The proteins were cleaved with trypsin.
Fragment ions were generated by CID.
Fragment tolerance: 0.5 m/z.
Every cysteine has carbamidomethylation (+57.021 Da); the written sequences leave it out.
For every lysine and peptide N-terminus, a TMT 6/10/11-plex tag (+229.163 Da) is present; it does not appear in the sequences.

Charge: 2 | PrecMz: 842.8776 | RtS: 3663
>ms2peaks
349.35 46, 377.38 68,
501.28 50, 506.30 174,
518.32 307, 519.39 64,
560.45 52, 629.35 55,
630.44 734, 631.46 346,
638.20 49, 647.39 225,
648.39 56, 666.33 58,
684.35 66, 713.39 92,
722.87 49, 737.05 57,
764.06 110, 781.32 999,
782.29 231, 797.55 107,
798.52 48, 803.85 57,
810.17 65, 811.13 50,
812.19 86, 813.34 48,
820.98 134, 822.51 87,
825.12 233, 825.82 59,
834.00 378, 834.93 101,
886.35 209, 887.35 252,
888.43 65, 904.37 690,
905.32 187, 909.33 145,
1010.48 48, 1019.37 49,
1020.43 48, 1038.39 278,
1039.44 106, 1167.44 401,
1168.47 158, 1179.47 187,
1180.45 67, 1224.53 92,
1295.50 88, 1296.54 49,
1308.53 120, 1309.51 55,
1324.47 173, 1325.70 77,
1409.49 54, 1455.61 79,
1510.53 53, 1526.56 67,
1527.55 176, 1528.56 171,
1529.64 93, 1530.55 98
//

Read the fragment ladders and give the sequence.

Charge 2+ and m/z 842.8776 put the neutral mass of the precursor at 1683.741 Da.

y series, read from the C-terminus, beginning at water plus a proton (19.018):
y ion 518.32: +499.30 = an unresolved gap
y ion 647.39: +129.07 = E
y ion 904.37: +256.98 = a gap that could be A + W, or C(+57.02) + P, or E + Q, or R + T
y ion 1019.37: +115.00 = D
y ion 1179.47: +160.10 = C(+57.02)
y ion 1308.53: +129.06 = E
What remains between the final y ion and the whole peptide (MH+)? 376.22 = F with the terminal +229.16

Reading from the N-terminal end, the b series starts at a proton (1.007):
b1 377.38: +376.37 = F with the terminal +229.16
b2 506.30: +128.92 = E
b3 666.33: +160.03 = C(+57.02)
b4 781.32: +114.99 = D
b5 909.33: +128.01 = Q
b6 1038.39: +129.06 = E
b7 1167.44: +129.05 = E
b8 1224.53: +57.09 = G
b9 1295.50: +70.97 = A
b10 1409.49: +113.99 = N
b11 1510.53: +101.04 = T
Spacing between the final b ion and MH+ minus water: 156.21 = R

The match is the peptide FECDQEEGANTR. Its calculated mass is 1683.736 Da.

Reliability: very high
Assigned peaks: 349.35 [a1], 377.38 [b1], 506.30 [b2], 518.32 [y5], 519.39 [y5 13C], 629.35 [y6-H2O], 638.20 [a3], 647.39 [y6], 666.33 [b3], 781.32 [b4], 782.29 [b4 13C], 834.00 [parent-H2O++], 886.35 [y8-H2O], 887.35 [y8-NH3], 888.43 [y8-NH3 13C], 904.37 [y8], 905.32 [y8 13C], 909.33 [b5], 1010.48 [a6], 1019.37 [y9], 1038.39 [b6], 1039.44 [b6 13C], 1167.44 [b7], 1168.47 [b7 13C], 1179.47 [y10], 1180.45 [y10 13C], 1224.53 [b8], 1295.50 [b9], 1296.54 [b9 13C], 1308.53 [y11], 1309.51 [y11 13C], 1409.49 [b10], 1510.53 [b11]